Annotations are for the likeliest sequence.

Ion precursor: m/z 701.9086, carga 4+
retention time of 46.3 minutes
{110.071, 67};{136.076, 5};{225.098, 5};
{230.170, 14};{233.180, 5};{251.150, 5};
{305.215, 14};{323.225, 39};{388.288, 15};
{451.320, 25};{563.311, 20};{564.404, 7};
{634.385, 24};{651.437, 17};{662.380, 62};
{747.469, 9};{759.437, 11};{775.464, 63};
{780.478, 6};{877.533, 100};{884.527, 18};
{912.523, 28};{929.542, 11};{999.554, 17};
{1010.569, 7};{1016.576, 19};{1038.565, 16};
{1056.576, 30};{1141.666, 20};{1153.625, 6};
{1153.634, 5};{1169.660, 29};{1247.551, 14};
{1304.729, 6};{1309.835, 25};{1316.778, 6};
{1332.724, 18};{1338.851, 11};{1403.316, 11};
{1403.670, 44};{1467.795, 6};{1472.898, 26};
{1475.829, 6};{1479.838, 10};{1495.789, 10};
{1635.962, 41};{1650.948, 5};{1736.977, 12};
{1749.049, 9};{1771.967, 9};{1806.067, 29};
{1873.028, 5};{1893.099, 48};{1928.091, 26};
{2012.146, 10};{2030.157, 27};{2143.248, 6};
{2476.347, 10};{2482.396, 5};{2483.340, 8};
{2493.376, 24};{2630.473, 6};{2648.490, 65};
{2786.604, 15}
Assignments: y1 (451.32) | y2 (564.40) | y3 (651.44) | y4 (780.48) | y5 (877.53) | y6 (1309.84) | y7 (1472.90) | y8 (1635.96) | y9 (1749.05) | y10 (1806.07) | y11 (1893.10) | y12 (2030.16) | y13 (2143.25) | b3 (563.31) | b4 (662.38) | b5 (775.46) | b6 (912.52) | b7 (999.55) | b8 (1056.58) | b9 (1169.66) | b10 (1332.72) | b11 (1495.79) | b12 (1928.09) | y12-H2O (2012.15) | y15-NH3++ (1141.67) | b8-H2O (1038.57) | a4 (634.39) | a5 (747.47) | a6 (884.53) | a10 (1304.73) | a11 (1467.80) | int HS (225.10) | int IH (251.15) | int YYK(+304.21) (759.44) | immonium H (110.07) | immonium Y (136.08) | intact tag (305.22)
Plausible peptides:
#1 (+304.21)-NSGVIHSGIYYK(+304.21)PESLK(+304.21) (high)
Calculated monoisotopic mass: 2803.6054 Da | Error: -0.0 ppm | Share of listed intensity explained: 69% | Cleavages seen: 14 of 16 | Source protein: L-2-hydroxyglutarate dehydrogenase, mitochondrial (L2hgdh, D3ZVS2) | Measured neutral mass: 2803.605 Da

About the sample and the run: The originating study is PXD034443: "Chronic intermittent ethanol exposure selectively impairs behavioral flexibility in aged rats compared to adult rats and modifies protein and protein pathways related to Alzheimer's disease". This one is from Rattus norvegicus. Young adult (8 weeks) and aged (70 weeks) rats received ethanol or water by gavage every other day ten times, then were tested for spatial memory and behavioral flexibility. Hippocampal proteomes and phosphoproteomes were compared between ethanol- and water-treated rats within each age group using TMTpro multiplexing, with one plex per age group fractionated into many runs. Conditions of this sample: material: hippocampus; time: young adult (8 weeks old at start); tmt mix: ethanol gavage and water gavage rats; fraction: 14. Peptides were generated by digestion with trypsin. Note that the instrument was Q Exactive HF.